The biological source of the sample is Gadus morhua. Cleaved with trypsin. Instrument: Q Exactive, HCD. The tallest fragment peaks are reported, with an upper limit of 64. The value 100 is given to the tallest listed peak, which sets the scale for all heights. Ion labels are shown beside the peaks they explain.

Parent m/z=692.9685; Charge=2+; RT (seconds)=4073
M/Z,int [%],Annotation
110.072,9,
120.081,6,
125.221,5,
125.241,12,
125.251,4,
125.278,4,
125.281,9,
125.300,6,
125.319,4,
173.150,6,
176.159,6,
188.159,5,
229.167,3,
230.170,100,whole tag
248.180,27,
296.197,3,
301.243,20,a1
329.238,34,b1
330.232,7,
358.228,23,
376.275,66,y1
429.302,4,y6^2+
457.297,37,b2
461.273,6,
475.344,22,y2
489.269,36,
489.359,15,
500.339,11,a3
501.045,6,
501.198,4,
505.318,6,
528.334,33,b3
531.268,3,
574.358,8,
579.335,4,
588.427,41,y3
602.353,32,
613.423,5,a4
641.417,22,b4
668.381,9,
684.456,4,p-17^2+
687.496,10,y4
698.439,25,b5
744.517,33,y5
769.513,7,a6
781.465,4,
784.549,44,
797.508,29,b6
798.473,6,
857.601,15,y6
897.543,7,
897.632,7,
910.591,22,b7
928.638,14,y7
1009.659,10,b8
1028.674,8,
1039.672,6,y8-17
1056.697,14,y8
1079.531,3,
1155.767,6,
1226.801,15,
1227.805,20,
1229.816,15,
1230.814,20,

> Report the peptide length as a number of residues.
Its length is 9 residues.

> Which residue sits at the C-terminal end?
Lysine (K).

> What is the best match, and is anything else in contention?
(tmt)-VQALGVLVK(tmt)
Reliability: firm, 99%
Other candidates: none in contention

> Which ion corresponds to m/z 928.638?
For m/z 928.638, the assignment is y7: the last 7 residues (ALGVLVK), charge 1+.

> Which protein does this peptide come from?
N-acetyltaurine hydrolase (pter, A0A8C5C8Q1), residues 276 to 284.